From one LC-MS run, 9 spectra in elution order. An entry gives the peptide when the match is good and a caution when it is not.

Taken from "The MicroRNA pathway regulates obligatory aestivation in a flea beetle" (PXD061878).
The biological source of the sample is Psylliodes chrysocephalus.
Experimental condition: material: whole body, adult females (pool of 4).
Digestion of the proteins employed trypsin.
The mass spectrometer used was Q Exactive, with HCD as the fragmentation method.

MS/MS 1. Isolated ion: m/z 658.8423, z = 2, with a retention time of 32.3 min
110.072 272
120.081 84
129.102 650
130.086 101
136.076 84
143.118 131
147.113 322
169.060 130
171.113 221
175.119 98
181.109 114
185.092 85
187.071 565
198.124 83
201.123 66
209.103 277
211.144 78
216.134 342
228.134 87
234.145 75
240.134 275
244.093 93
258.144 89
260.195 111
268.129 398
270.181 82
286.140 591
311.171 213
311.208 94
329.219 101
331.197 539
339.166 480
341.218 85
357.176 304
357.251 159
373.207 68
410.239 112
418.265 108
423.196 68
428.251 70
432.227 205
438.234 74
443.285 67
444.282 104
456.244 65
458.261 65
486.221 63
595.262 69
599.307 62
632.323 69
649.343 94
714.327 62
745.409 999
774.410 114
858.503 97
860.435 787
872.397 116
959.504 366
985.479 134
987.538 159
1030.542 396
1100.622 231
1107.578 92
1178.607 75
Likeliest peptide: EGVAVDPTESALK picked at isotope +1
Confidence: almost certain, 99%
Calculated mass: 1314.6667 Da; Explained intensity: 59%; Backbone bonds with an ion: 8 of 12
Labelled peaks: y(7) at 745.41; y(8) at 860.44; y(1)-18 at 129.10; b(3) at 286.14; b(2) at 187.07; b(4)-18 at 339.17; b(3)-18 at 268.13; y(10) at 1030.54; y(9) at 959.50; y(1) at 147.11; b(4) at 357.18; VA internal at 171.11; VA-28 internal at 143.12; b(2)-18 at 169.06; y(2) at 260.20; y(4) at 418.27; y(1)-17 at 130.09; a(3) at 258.14; GVA internal at 228.13; VAV internal at 270.18; b(5)-18 at 438.23; a(5) at 428.25; y(7)(2+) at 373.21; b(5) at 456.24; PTESA internal at 486.22; PTESAL internal at 599.31

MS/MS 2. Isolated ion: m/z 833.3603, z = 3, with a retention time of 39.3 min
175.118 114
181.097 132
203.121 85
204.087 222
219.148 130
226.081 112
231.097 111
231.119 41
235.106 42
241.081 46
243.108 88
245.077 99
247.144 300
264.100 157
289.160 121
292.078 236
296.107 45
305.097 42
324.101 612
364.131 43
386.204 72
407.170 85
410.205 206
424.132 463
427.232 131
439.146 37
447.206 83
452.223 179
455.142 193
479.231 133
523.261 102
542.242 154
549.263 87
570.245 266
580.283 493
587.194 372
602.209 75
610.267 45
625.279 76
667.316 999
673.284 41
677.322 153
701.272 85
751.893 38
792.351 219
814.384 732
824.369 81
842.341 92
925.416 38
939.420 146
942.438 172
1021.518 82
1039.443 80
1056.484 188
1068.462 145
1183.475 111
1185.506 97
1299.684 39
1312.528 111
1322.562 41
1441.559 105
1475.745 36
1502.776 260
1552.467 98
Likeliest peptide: KQEYQDFEDEENQFSGAYNR picked at isotope +1
Confidence: almost certain, 99%
Calculated mass: 2496.0466 Da; Explained intensity: 46%; Backbone bonds with an ion: 17 of 19; Source protein: Vitellogenin (PSYICH_LOCUS4159, A0A9P0GA57); Protein positions: 346-365
Labelled peaks: y(6) at 667.32; y(7) at 814.38; y(5) at 580.28; b(6) at 792.35; y(9) at 1056.48; y(3) at 452.22; y(8) at 942.44; b(5) at 677.32; b(7) at 939.42; b(8) at 1068.46; y(2) at 289.16; y(1) at 175.12; b(10) at 1312.53; b(9) at 1183.48; b(11) at 1441.56; y(4) at 523.26; ED internal at 245.08; b(13)(2+) at 842.34; NQ internal at 243.11; b(4) at 549.26; y(9)-17 at 1039.44; b(3) at 386.20; FS internal at 235.11; y(8)-17 at 925.42

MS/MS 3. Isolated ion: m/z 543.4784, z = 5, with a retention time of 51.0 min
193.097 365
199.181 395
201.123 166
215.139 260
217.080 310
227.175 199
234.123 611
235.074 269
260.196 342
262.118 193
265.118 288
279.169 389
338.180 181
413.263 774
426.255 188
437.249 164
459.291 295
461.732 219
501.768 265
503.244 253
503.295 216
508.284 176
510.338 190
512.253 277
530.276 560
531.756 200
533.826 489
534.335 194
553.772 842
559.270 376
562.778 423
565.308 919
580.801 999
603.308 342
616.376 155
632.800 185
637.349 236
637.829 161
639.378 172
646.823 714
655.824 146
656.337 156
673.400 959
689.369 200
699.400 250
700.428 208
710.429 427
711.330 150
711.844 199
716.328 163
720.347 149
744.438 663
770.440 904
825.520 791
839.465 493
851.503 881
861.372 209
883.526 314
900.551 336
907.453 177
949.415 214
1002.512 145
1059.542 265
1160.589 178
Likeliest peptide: AASHLAHSFTTVSEITGYEAEHLLK picked at isotope +1
Confidence: almost certain, 99%
Calculated mass: 2711.3555 Da; Explained intensity: 35%; Backbone bonds with an ion: 13 of 24; Source protein: Glycogen [starch] synthase (PSYICH_LOCUS8756, A0A9P0GFC7); Protein positions: 259-283
Labelled peaks: y(10)(2+) at 580.80; b(11)-18(2+) at 553.77; b(13)-18(2+) at 646.82; y(9)(2+) at 530.28; y(7) at 839.47; y(6) at 710.43; b(11)(2+) at 562.78; y(2) at 260.20; b(12)-18(2+) at 603.31; b(10)(2+) at 512.25; y(8)(2+) at 501.77; y(9) at 1059.54; b(10)-18(2+) at 503.24; y(11)(2+) at 637.35; b(9)(2+) at 461.73; y(4) at 510.34; SHL internal at 338.18; y(10) at 1160.59; y(5) at 639.38; b(14)(2+) at 720.35; b(13)(2+) at 655.82; y(8) at 1002.51

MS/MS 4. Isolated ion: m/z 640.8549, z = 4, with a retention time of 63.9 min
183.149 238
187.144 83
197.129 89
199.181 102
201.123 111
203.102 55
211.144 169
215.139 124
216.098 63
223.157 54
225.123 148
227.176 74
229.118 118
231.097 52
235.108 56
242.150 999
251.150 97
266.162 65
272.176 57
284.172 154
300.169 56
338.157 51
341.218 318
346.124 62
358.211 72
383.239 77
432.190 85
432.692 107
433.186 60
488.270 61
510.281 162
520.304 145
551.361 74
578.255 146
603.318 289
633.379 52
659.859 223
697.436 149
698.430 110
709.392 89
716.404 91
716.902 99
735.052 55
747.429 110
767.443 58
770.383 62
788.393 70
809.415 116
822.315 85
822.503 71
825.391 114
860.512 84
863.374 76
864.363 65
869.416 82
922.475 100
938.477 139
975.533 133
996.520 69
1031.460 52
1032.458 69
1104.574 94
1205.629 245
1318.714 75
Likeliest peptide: LQVPIFTNNTLITEDLNIHVHK picked at isotope +1
Confidence: almost certain, 98%
Calculated mass: 2558.3857 Da; Explained intensity: 72%; Backbone bonds with an ion: 15 of 21; Source protein: Aspartyl/asparaginy/proline hydroxylase domain-containing protein (PSYICH_LOCUS4494, A0A9P0CKQ4); Protein positions: 28-49
Labelled peaks: b(2) at 242.15; b(3) at 341.22; y(10)(2+) at 603.32; y(10) at 1205.63; PI-28 internal at 183.15; y(11)(2+) at 659.86; PI internal at 211.14; y(2) at 284.17; b(2)-17 at 225.12; y(4) at 520.30; y(8) at 975.53; TL internal at 215.14; DL internal at 229.12; DL-28 internal at 201.12; y(6) at 747.43; b(6) at 698.43; LI-28 internal at 199.18; y(16)-18(2+) at 922.48; y(12)(2+) isotope at 716.90; IH internal at 251.15; y(9) at 1104.57; y(12)(2+) at 716.40; VP internal at 197.13; y(7) at 860.51; TL-28 internal at 187.14; y(3) at 383.24; y(11) at 1318.71; b(5) at 551.36; LI internal at 227.18; PIF internal at 358.21; y(17)-17(2+) at 996.52; y(2)-18 at 266.16; TN internal at 216.10; TED internal at 346.12; y(8)(2+) at 488.27; TE-28 internal at 203.10; IH-28 internal at 223.16; TE internal at 231.10; y(5) at 633.38

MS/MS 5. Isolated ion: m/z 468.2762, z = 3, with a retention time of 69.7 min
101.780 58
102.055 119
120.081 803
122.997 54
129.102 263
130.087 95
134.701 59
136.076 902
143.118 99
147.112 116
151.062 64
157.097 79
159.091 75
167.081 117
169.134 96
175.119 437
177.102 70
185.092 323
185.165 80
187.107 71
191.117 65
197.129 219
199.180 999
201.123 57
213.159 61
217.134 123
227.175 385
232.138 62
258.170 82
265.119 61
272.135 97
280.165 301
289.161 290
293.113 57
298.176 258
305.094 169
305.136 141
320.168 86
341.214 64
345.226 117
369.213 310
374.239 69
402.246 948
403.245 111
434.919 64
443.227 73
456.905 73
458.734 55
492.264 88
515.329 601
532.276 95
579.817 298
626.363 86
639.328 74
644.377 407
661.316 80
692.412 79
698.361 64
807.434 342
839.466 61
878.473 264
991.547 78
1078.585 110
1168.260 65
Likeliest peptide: LLPSLAYEILNR picked at isotope +1
Confidence: almost certain, 99%
Calculated mass: 1400.8028 Da; Explained intensity: 67%; Backbone bonds with an ion: 10 of 11; Source protein: Phospholipid/glycerol acyltransferase domain-containing protein (PSYICH_LOCUS11406, A0A9P0D4U9); Protein positions: 339-350
Labelled peaks: a(2) at 199.18; y(3) at 402.25; imm Y at 136.08; y(4) at 515.33; y(1) at 175.12; y(5) at 644.38; b(2) at 227.18; y(6) at 807.43; PS internal at 185.09; PSLA internal at 369.21; LPS-18 internal at 280.17; y(10)-17(2+) at 579.82; y(2) at 289.16; y(7) at 878.47; LPS internal at 298.18; imm E at 102.06; PS-18 internal at 167.08; y(9) at 1078.59; y(2)-17 at 272.14; PSLAY internal at 532.28; y(5)-18 at 626.36; y(4)(2+) at 258.17; PSLAYE internal at 661.32; PS-28 internal at 157.10; y(8) at 991.55; YE-28 internal at 265.12; SL internal at 201.12; YE internal at 293.11

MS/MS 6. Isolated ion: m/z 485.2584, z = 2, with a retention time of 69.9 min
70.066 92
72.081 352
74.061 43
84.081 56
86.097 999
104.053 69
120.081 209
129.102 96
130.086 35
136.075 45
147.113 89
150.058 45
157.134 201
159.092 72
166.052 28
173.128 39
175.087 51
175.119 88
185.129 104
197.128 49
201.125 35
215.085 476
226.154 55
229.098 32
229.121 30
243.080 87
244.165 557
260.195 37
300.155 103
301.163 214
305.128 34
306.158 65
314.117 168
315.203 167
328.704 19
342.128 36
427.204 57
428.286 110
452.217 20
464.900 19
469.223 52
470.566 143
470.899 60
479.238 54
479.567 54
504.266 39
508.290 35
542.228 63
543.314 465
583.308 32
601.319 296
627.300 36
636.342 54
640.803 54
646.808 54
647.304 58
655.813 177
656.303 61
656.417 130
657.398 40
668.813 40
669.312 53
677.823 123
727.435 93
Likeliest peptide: C[+39.9949]VALDLAPK
Confidence: more likely than not, 75%
Labelled peaks: imm L/I at 86.10; y(2) at 244.17; a(2) at 215.09; y(5) at 543.31; imm V at 72.08; AL-28 internal at 157.13; b(3) at 314.12; y(3) at 315.20; y(4) at 428.29; AL internal at 185.13; ALD internal at 300.16; y(1)-18 at 129.10; y(7) at 727.44; imm P at 70.07; y(1) at 147.11; b(2) at 243.08; b(5) at 542.23; b(4) at 427.20; imm K-17 at 84.08; y(2)-18 at 226.15; y(1)-17 at 130.09; y(6)(2+) at 328.70

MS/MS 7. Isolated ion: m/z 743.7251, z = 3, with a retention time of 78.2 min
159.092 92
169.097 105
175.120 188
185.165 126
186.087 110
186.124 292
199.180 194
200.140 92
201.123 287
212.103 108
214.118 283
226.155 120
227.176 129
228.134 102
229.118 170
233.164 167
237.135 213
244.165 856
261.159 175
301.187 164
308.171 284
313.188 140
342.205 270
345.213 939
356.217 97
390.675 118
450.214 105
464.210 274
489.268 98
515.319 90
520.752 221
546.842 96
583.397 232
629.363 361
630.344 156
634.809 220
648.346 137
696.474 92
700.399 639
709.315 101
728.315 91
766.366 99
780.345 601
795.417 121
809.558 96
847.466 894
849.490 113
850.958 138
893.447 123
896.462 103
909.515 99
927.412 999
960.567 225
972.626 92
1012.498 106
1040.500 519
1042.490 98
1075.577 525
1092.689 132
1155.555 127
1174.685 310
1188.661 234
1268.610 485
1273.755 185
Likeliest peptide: VHAPC[+57.0215]SGAFLLDIFANAVTPK picked at isotope +1
Confidence: almost certain, 99%
Calculated mass: 2227.1460 Da; Explained intensity: 69%; Backbone bonds with an ion: 14 of 20; Source protein: LIM zinc-binding domain-containing protein (PSYICH_LOCUS2982, A0A9P0CG62); Protein positions: 648-668
Labelled peaks: b(9) at 927.41; y(3) at 345.21; y(8) at 847.47; y(2) at 244.17; y(7) at 700.40; b(8) at 780.35; y(10) at 1075.58; b(10) at 1040.50; b(12) at 1268.61; y(6) at 629.36; VT internal at 201.12; b(3) at 308.17; b(9)(2+) at 464.21; LLD internal at 342.21; y(11) at 1188.66; b(10)(2+) at 520.75; b(12)(2+) at 634.81; b(2) at 237.14; LL-28 internal at 199.18; FL internal at 261.16; LD internal at 229.12; FL-28 internal at 233.16; LL internal at 227.18; y(2)-18 at 226.16; b(8)(2+) at 390.68; AN internal at 186.09; a(10) at 1012.50; AP internal at 169.10; b(7) at 709.32; FLLD internal at 489.27; y(5) at 515.32

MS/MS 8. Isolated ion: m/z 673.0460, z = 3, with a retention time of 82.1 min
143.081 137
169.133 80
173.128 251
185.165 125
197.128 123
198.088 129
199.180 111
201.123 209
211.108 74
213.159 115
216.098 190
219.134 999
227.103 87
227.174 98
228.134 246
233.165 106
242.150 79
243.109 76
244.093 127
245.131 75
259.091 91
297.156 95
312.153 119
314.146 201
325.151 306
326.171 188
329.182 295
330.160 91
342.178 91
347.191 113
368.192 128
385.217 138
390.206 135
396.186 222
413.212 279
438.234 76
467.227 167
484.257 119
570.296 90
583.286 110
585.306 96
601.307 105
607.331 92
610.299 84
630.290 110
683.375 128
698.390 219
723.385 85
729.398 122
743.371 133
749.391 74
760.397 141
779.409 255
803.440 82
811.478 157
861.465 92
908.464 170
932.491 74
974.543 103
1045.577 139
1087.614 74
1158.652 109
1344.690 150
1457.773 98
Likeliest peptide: AAGNVAYLKPEVMLLVQSL picked at isotope +1
Confidence: almost certain, 99%
Calculated mass: 2015.1125 Da; Explained intensity: 47%; Backbone bonds with an ion: 10 of 18; Source protein: UBX domain-containing protein (PSYICH_LOCUS8379, A0A9P0CUS4); Protein positions: 422-440
Labelled peaks: y(2) at 219.13; y(3)-18 at 329.18; b(5) at 413.21; b(5)-17 at 396.19; y(2)-18 at 201.12; b(4) at 314.15; PEV internal at 326.17; b(6)-17 at 467.23; b(13) at 1344.69; b(8) at 760.40; a(5) at 385.22; b(2) at 143.08; b(8)-17 at 743.37; PEVMLL internal at 683.38; b(14)(2+) at 729.40; b(6) at 484.26; y(3) at 347.19; b(7)-17 at 630.29; b(14) at 1457.77; b(12)(2+) at 607.33; y(3)-17 at 330.16; AGNV internal at 342.18; PEVML internal at 570.30; AGN internal at 243.11

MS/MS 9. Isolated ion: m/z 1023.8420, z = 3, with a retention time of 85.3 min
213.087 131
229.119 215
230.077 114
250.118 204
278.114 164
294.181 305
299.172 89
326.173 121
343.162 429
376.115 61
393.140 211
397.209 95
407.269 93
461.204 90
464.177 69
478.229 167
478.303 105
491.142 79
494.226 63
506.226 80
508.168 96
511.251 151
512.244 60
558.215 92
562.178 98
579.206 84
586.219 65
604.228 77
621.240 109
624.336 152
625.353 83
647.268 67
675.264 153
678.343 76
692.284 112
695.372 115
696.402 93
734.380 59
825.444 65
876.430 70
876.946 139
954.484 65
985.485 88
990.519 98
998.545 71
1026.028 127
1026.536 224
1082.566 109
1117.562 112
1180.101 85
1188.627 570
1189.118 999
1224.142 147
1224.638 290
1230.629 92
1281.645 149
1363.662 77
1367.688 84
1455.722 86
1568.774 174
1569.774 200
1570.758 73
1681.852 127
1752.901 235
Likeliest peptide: LDNYDAPDIANIAINSHLYEEAFAIFK picked at isotope +2
Confidence: almost certain, 99%
Calculated mass: 3066.4975 Da; Explained intensity: 72%; Backbone bonds with an ion: 20 of 26; Source protein: Clathrin heavy chain (PSYICH_LOCUS11920, A0A9P0GDL2); Protein positions: 1054-1080
Labelled peaks: y(21)(2+) at 1188.63; b(3) at 343.16; y(2) at 294.18; y(22)(2+) isotope at 1224.64; y(15) at 1752.90; y(18)(2+) isotope at 1026.54; b(2) at 229.12; DNY internal at 393.14; NY-28 internal at 250.12; y(13) isotope at 1569.77; y(13) at 1568.77; a(4) at 478.23; NY internal at 278.11; b(6)-17 at 675.26; PDIANI internal at 624.34; PDIAN internal at 511.25; y(23)(2+) at 1281.65; y(22)(2+) at 1224.14; y(15)(2+) at 876.95; PD internal at 213.09; y(14) at 1681.85; y(18)(2+) at 1026.03; PDI internal at 326.17; DN internal at 230.08; b(6) at 692.28; y(9) at 1117.56; y(19)(2+) at 1082.57; b(5) at 621.24; y(4) at 478.30; y(17)(2+) at 990.52; DNYD internal at 508.17; APDI internal at 397.21; y(3) at 407.27; y(6) at 696.40; y(10) at 1230.63; IAN internal at 299.17; y(21)-17(2+) at 1180.10; y(11) at 1367.69; b(4) at 506.23; b(5)-17 at 604.23; NYDA internal at 464.18; y(7) at 825.44; y(8) at 954.48